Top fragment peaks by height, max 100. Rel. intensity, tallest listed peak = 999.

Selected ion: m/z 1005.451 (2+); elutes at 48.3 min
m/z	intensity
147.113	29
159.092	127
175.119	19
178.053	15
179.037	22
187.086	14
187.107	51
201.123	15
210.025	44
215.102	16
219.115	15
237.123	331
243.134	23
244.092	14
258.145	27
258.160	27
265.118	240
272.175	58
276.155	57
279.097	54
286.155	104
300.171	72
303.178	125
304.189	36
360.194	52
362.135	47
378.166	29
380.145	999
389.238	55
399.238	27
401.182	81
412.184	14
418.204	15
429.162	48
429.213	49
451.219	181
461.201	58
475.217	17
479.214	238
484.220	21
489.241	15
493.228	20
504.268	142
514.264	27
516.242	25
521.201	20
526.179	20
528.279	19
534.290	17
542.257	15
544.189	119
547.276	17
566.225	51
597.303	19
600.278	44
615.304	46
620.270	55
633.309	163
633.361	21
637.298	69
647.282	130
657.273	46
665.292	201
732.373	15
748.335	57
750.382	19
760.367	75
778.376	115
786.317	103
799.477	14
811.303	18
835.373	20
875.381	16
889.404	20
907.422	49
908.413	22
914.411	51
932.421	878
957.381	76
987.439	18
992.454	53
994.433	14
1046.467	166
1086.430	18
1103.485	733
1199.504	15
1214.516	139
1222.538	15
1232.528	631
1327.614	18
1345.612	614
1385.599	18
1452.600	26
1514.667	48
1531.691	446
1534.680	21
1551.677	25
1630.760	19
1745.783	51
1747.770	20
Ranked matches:
1. TYDVWLEGNPSDEDLEK: 0.99
PTMs: none
Elemental formula: C88H128N20O34
Explained intensity: 86%
Bonds covered: 15 of 16
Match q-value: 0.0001
Source protein: Uncharacterized RNA pseudouridine synthase slr0361 (slr0361, Q55578)
Species: Synechocystis sp.
Measured neutral mass: 2008.887 Da
Peak identities: 147.113 is y1; 159.092 is W immonium; 187.107 is int(DV-CO); 215.102 is int(DV); 237.123 is a2; 243.134 is int(LE); 258.145 is y2-H2O; 258.160 is int(VW-CO); 265.118 is b2; 272.175 is int(WL-CO); 276.155 is y2; 279.097 is int(YD); 286.155 is int(VW); 300.171 is int(WL); 362.135 is b3-H2O; 378.166 is int(YDV); 380.145 is b3; 389.238 is y3; 399.238 is int(VWL); 401.182 is int(DVW); 429.162 is int(PSDE); 429.213 is int(WLE); 451.219 is a4; 461.201 is b4-H2O; 479.214 is b4; 504.268 is y4; 514.264 is int(DVWL); 528.279 is int(VWLE); 544.189 is int(PSDED); 615.304 is y5-H2O; 633.309 is y5; 637.298 is a5; 647.282 is b5-H2O; 657.273 is int(PSDEDL); 665.292 is b5; 748.335 is y6; 750.382 is a6; 760.367 is b6-H2O; 778.376 is b6; 835.373 is y7; 889.404 is b7-H2O; 907.422 is b7; 914.411 is y8-H2O; 932.421 is y8; 1046.467 is y9; 1103.485 is y10; 1214.516 is y11-H2O; 1232.528 is y11; 1345.612 is y12; 1514.667 is y13-NH3; 1531.691 is y13; 1630.760 is y14; 1745.783 is y15

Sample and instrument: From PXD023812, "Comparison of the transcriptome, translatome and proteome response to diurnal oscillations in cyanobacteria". In terms of species, the sample is from Synechocystis sp. PCC 6803 substr. GT-I. Digested with trypsin. MS instrument: Q Exactive HF | fragmentation: HCD.